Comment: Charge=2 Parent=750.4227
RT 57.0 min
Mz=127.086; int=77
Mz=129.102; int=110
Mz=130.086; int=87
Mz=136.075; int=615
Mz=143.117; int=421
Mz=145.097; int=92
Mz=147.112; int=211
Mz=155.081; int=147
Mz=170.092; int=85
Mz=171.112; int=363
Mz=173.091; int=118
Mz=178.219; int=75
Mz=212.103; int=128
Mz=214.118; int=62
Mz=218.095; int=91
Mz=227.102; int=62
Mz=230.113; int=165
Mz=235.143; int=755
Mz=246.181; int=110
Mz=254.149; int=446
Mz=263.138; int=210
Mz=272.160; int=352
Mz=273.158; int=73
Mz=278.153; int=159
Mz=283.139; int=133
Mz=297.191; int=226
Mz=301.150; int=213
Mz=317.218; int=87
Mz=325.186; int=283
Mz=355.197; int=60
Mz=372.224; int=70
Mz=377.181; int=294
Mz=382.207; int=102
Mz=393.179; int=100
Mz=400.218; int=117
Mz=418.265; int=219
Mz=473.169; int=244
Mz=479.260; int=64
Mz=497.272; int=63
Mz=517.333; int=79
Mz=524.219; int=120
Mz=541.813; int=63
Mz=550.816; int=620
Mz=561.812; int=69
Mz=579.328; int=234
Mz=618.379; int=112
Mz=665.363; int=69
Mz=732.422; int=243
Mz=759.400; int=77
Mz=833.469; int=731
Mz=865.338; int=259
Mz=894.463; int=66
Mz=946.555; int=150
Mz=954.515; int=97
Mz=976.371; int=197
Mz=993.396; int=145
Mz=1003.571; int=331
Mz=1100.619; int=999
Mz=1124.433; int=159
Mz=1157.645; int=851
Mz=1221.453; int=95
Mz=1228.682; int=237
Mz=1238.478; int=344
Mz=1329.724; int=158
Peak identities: 147.112 y1 +K | 246.181 y2 +V | 317.218 y3 +A | 418.265 y4 +T | 517.333 y5 +V | 618.379 y6 +T | 732.422 y7 +N | 833.469 y8 +T | 946.555 y9 +L | 1003.571 y10 +G | 1100.619 y11 +P | 550.816 y11++ | 1157.645 y12 +G | 579.328 y12++ | 1228.682 y13 +A | 1329.724 y14 +T | 665.363 y14++ | 171.112 b2 +AV | 272.160 b3 +T | 400.218 b5 +AG | 497.272 b6 +P | 129.102 y1-H2O | 130.086 y1-NH3 | 541.813 y11-H2O++ | 254.149 b3-H2O | 325.186 b4-H2O | 382.207 b5-H2O | 479.260 b6-H2O | 143.117 a2 | 372.224 a5 | 127.086 internal-GP-CO | 145.097 internal-TA-CO | 155.081 internal-GP | 173.091 internal-TA | 212.103 internal-GPG | 230.113 internal-TAG | 283.139 internal-AGPG
Suggested sequence: AVTAGPGLTNTVTAVK (0.99)
Precursor error: -3.1 ppm
Share of listed intensity explained: 64%
Cleavages seen: 14 of 15
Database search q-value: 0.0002
Source protein: 2-hydroxyacyl-CoA lyase 2 (ILVBL, A1L0T0)
Protein's organism: Homo sapiens
Measured neutral mass: 1498.831 Da
Specificity: one end was not made by the enzyme

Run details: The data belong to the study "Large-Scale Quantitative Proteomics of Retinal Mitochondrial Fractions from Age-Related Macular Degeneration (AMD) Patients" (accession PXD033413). The sample was sourced from Homo sapiens. The sample: material: retinal pigment epithelium, organelle-enriched fraction; clinical group: early AMD (Minnesota Grading System stage 2). The protein sample was treated with trypsin for digestion. Acquisition instrument: Orbitrap Fusion Lumos.